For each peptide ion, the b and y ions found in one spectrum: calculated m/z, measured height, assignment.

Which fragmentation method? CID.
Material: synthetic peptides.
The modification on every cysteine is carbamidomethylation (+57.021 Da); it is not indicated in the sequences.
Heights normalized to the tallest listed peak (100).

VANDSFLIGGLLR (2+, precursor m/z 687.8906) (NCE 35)
285.156 (rel. int. 1) <b3>
288.203 (rel. int. 6) <y2>
371.253 (rel. int. 1) <y7^2>
400.183 (rel. int. 6) <b4>
401.287 (rel. int. 5) <y3>
458.309 (rel. int. 25) <y4>
487.215 (rel. int. 4) <b5>
488.303 (rel. int. 1) <y9^2>
515.330 (rel. int. 100) <y5>
602.838 (rel. int. 11) <y11^2>
628.414 (rel. int. 43) <y6>
634.283 (rel. int. 7) <b6>
638.356 (rel. int. 3) <y12^2>
741.498 (rel. int. 33) <y7>
747.367 (rel. int. 13) <b7>
860.451 (rel. int. 26) <b8>
888.567 (rel. int. 23) <y8>
917.473 (rel. int. 11) <b9>
974.494 (rel. int. 3) <b10>
975.599 (rel. int. 18) <y9>
1087.578 (rel. int. 5) <b11>
1090.625 (rel. int. 7) <y10>
1200.662 (rel. int. 6) <b12>
1204.668 (rel. int. 7) <y11>
1275.706 (rel. int. 1) <y12>

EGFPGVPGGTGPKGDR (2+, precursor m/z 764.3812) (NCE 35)
290.146 (rel. int. 1) <y2>
334.140 (rel. int. 1) <b3>
347.167 (rel. int. 2) <y3>
394.206 (rel. int. 1) <y8^2>
431.193 (rel. int. 1) <b4>
471.244 (rel. int. 14) <y10^2>
475.262 (rel. int. 1) <y4>
488.214 (rel. int. 2) <b5>
520.778 (rel. int. 1) <y11^2>
549.289 (rel. int. 1) <y12^2>
572.315 (rel. int. 1) <y5>
587.282 (rel. int. 21) <b6>
591.301 (rel. int. 1) <b13^2>
597.815 (rel. int. 38) <y13^2>
629.337 (rel. int. 3) <y6>
671.349 (rel. int. 8) <y14^2>
677.325 (rel. int. 1) <b15^2>
684.335 (rel. int. 1) <b7>
699.860 (rel. int. 6) <y15^2>
730.384 (rel. int. 2) <y7>
741.357 (rel. int. 1) <b8>
787.406 (rel. int. 2) <y8>
798.378 (rel. int. 1) <b9>
844.427 (rel. int. 2) <y9>
899.426 (rel. int. 1) <b10>
941.480 (rel. int. 100) <y10>
956.447 (rel. int. 1) <b11>
1040.548 (rel. int. 2) <y11>
1053.500 (rel. int. 1) <b12>
1097.570 (rel. int. 3) <y12>
1181.595 (rel. int. 1) <b13>
1194.623 (rel. int. 6) <y13>
1238.616 (rel. int. 1) <b14>
1353.643 (rel. int. 3) <b15>
1398.712 (rel. int. 1) <y15>

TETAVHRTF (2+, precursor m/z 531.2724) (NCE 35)
166.086 (rel. int. 2) <y1>
231.098 (rel. int. 21) <b2>
267.134 (rel. int. 7) <y2>
280.651 (rel. int. 3) <y4^2>
320.158 (rel. int. 1) <b6^2>
330.185 (rel. int. 9) <y5^2>
332.145 (rel. int. 9) <b3>
365.703 (rel. int. 5) <y6^2>
398.209 (rel. int. 11) <b7^2>
403.182 (rel. int. 10) <b4>
416.227 (rel. int. 100) <y7^2>
423.235 (rel. int. 34) <y3>
448.733 (rel. int. 36) <b8^2>
480.749 (rel. int. 6) <y8^2>
502.251 (rel. int. 9) <b5>
560.294 (rel. int. 80) <y4>
639.310 (rel. int. 15) <b6>
659.362 (rel. int. 36) <y5>
730.399 (rel. int. 23) <y6>
795.411 (rel. int. 11) <b7>
831.447 (rel. int. 40) <y7>
896.458 (rel. int. 1) <b8>
960.490 (rel. int. 1) <y8>

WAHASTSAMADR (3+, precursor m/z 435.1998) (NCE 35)
175.119 (rel. int. 7) <y1>
181.095 (rel. int. 1) <y3^2>
198.095 (rel. int. 1) <b3^2>
246.615 (rel. int. 22) <y4^2>
258.124 (rel. int. 1) <b2>
277.130 (rel. int. 1) <b5^2>
282.134 (rel. int. 16) <y5^2>
290.146 (rel. int. 12) <y2>
325.650 (rel. int. 9) <y6^2>
327.653 (rel. int. 2) <b6^2>
361.183 (rel. int. 100) <y3>
371.169 (rel. int. 12) <b7^2>
376.174 (rel. int. 3) <y7^2>
395.183 (rel. int. 3) <b3>
406.688 (rel. int. 25) <b8^2>
455.208 (rel. int. 6) <y9^2>
466.220 (rel. int. 2) <b4>
472.208 (rel. int. 26) <b9^2>
492.223 (rel. int. 73) <y4>
507.727 (rel. int. 6) <b10^2>
523.738 (rel. int. 2) <y10^2>
553.252 (rel. int. 5) <b5>
559.256 (rel. int. 4) <y11^2>
563.261 (rel. int. 21) <y5>
565.240 (rel. int. 5) <b11^2>
650.293 (rel. int. 4) <y6>
654.299 (rel. int. 8) <b6>
741.331 (rel. int. 12) <b7>
751.340 (rel. int. 1) <y7>
812.369 (rel. int. 25) <b8>
838.372 (rel. int. 1) <y8>
909.409 (rel. int. 1) <y9>
943.409 (rel. int. 1) <b9>

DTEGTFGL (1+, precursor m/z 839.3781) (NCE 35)
336.192 (rel. int. 5) <y3>
346.124 (rel. int. 2) <b3>
403.146 (rel. int. 4) <b4>
437.239 (rel. int. 5) <y4>
494.261 (rel. int. 13) <y5>
504.194 (rel. int. 26) <b5>
623.304 (rel. int. 28) <y6>
651.262 (rel. int. 100) <b6>
708.284 (rel. int. 51) <b7>
724.351 (rel. int. 3) <y7>

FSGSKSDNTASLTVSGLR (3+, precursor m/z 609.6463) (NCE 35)
173.116 (rel. int. 1) <y3^2>
175.119 (rel. int. 2) <y1>
235.108 (rel. int. 5) <b2>
254.132 (rel. int. 1) <b5^2>
266.166 (rel. int. 1) <y5^2>
288.203 (rel. int. 5) <y2>
292.129 (rel. int. 5) <b3>
316.690 (rel. int. 4) <y6^2>
345.224 (rel. int. 58) <y3>
355.161 (rel. int. 4) <b7^2>
373.232 (rel. int. 7) <y7^2>
379.161 (rel. int. 1) <b4>
412.183 (rel. int. 6) <b8^2>
416.748 (rel. int. 7) <y8^2>
432.257 (rel. int. 79) <y4>
452.267 (rel. int. 3) <y9^2>
462.707 (rel. int. 9) <b9^2>
498.225 (rel. int. 19) <b10^2>
502.790 (rel. int. 4) <y10^2>
507.256 (rel. int. 16) <b5>
531.325 (rel. int. 66) <y5>
541.741 (rel. int. 18) <b11^2>
559.812 (rel. int. 9) <y11^2>
594.288 (rel. int. 20) <b6>
598.283 (rel. int. 100) <b12^2>
617.325 (rel. int. 7) <y12^2>
632.373 (rel. int. 85) <y6>
648.807 (rel. int. 55) <b13^2>
698.341 (rel. int. 54) <b14^2>
724.889 (rel. int. 6) <y14^2>
741.857 (rel. int. 75) <b15^2>
745.457 (rel. int. 17) <y7>
768.405 (rel. int. 12) <y15^2>
796.916 (rel. int. 14) <y16^2>
823.358 (rel. int. 5) <b8>
826.910 (rel. int. 12) <b17^2>
832.489 (rel. int. 49) <y8>
840.432 (rel. int. 11) <y17^2>
903.526 (rel. int. 3) <y9>
924.406 (rel. int. 9) <b9>
995.443 (rel. int. 10) <b10>
1004.573 (rel. int. 2) <y10>
1082.475 (rel. int. 8) <b11>
1118.616 (rel. int. 1) <y11>
1195.559 (rel. int. 1) <b12>

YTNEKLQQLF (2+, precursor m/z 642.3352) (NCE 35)
265.118 (rel. int. 6) <b2>
279.170 (rel. int. 12) <y2>
375.195 (rel. int. 1) <b6^2>
379.161 (rel. int. 2) <b3>
407.229 (rel. int. 8) <y3>
439.224 (rel. int. 1) <b7^2>
453.258 (rel. int. 1) <y7^2>
503.254 (rel. int. 24) <b8^2>
508.204 (rel. int. 17) <b4>
510.280 (rel. int. 3) <y8^2>
535.287 (rel. int. 5) <y4>
559.796 (rel. int. 100) <b9^2>
636.299 (rel. int. 1) <b5>
648.372 (rel. int. 1) <y5>
749.383 (rel. int. 15) <b6>
776.466 (rel. int. 9) <y6>
877.441 (rel. int. 30) <b7>
905.509 (rel. int. 4) <y7>
1005.500 (rel. int. 36) <b8>
1019.552 (rel. int. 18) <y8>
1118.584 (rel. int. 6) <b9>
1120.600 (rel. int. 1) <y9>

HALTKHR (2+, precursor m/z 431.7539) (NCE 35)
175.119 (rel. int. 19) <y1>
209.103 (rel. int. 64) <b2>
212.121 (rel. int. 1) <b4^2>
271.164 (rel. int. 2) <y4^2>
276.169 (rel. int. 3) <b5^2>
312.178 (rel. int. 21) <y2>
322.187 (rel. int. 11) <b3>
344.698 (rel. int. 1) <b6^2>
363.224 (rel. int. 26) <y6^2>
423.235 (rel. int. 65) <b4>
440.273 (rel. int. 9) <y3>
541.320 (rel. int. 39) <y4>
551.330 (rel. int. 13) <b5>
654.405 (rel. int. 100) <y5>
688.389 (rel. int. 3) <b6>
725.442 (rel. int. 35) <y6>

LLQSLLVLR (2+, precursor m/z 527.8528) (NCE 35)
175.119 (rel. int. 6) <y1>
227.175 (rel. int. 27) <b2>
288.203 (rel. int. 33) <y2>
307.223 (rel. int. 1) <y5^2>
355.234 (rel. int. 24) <b3>
387.271 (rel. int. 53) <y3>
414.769 (rel. int. 75) <y7^2>
442.266 (rel. int. 10) <b4>
471.311 (rel. int. 8) <y8^2>
500.355 (rel. int. 94) <y4>
555.350 (rel. int. 37) <b5>
613.440 (rel. int. 17) <y5>
668.434 (rel. int. 31) <b6>
700.472 (rel. int. 72) <y6>
767.503 (rel. int. 20) <b7>
828.530 (rel. int. 100) <y7>
880.587 (rel. int. 11) <b8>
941.614 (rel. int. 2) <y8>